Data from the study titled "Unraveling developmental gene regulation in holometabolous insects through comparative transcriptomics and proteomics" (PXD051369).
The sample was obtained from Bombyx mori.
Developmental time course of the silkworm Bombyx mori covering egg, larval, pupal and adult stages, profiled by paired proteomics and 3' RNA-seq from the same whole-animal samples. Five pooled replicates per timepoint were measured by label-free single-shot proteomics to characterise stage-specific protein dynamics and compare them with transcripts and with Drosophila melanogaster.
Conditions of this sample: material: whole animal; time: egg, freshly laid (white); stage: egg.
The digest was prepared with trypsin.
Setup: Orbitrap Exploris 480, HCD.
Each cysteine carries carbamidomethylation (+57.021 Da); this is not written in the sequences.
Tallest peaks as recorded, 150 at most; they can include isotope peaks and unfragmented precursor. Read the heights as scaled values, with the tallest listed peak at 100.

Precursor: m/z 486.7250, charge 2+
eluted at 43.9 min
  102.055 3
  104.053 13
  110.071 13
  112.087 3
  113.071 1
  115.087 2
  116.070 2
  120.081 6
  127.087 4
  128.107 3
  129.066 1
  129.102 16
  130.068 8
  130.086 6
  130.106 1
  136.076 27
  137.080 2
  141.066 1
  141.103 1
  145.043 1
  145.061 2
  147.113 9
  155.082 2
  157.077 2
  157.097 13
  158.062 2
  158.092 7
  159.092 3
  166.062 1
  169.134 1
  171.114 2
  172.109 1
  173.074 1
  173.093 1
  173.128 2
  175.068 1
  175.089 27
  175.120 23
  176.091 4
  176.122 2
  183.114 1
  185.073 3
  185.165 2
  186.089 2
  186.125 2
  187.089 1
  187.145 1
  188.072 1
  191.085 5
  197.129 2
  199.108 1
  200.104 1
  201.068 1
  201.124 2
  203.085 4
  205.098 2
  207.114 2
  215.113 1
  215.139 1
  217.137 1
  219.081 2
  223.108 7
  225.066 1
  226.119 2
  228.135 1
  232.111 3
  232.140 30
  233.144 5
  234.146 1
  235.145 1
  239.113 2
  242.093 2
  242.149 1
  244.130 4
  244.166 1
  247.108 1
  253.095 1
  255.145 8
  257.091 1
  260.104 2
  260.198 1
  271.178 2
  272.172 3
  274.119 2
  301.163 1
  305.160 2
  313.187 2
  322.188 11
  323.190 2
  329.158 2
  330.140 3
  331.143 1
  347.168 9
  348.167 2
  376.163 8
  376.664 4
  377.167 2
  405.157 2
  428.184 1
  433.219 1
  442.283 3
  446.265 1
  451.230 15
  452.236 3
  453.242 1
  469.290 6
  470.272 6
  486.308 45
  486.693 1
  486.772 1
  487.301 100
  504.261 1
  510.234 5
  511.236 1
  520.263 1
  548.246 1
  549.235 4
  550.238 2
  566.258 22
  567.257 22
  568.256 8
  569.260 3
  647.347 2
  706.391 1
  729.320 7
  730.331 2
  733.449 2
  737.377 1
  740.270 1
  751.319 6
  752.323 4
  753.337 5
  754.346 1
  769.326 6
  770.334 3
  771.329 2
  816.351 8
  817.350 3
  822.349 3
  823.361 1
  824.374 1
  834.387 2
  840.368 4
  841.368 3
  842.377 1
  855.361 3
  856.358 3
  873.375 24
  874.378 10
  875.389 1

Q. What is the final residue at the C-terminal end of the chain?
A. It is arginine (R).

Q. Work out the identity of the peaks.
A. y1 = 175.120, y2 = 322.188, y3 = 451.230, y4 = 566.258, y5 = 729.320, y6 = 816.351, y7 = 873.375, b2 = 157.097, b3 = 244.130, y1-NH3 = 158.092, y2-NH3 = 305.160, y3-H2O = 433.219, y4-H2O = 548.246, y4-NH3 = 549.235, y7-H2O = 855.361, y7-H2O++ = 428.184, b3-H2O = 226.119, a2 = 129.102, imm. E = 102.055, imm. R-NH3 = 112.087, imm. F = 120.081, imm. Y = 136.076, a2 isotope = 130.106, imm. Y isotope = 137.080, y1 isotope = 176.122, y2 isotope = 323.190, y3 isotope = 452.236, y3 2nd isotope = 453.242, y4-NH3 isotope = 550.238, y5 isotope = 730.331, y6 isotope = 817.350, y7-H2O isotope = 856.358, y7 isotope = 874.378, y7 2nd isotope = 875.389

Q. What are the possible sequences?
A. VGSYN(+0.98)EFR
Estimated probability: 0.98
Close rivals: none

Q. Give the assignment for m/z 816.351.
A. The peak at m/z 816.351 is assigned to y6, which represents the last 6 residues (SYNEFR), charge 1+.

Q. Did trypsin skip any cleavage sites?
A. No missed sites.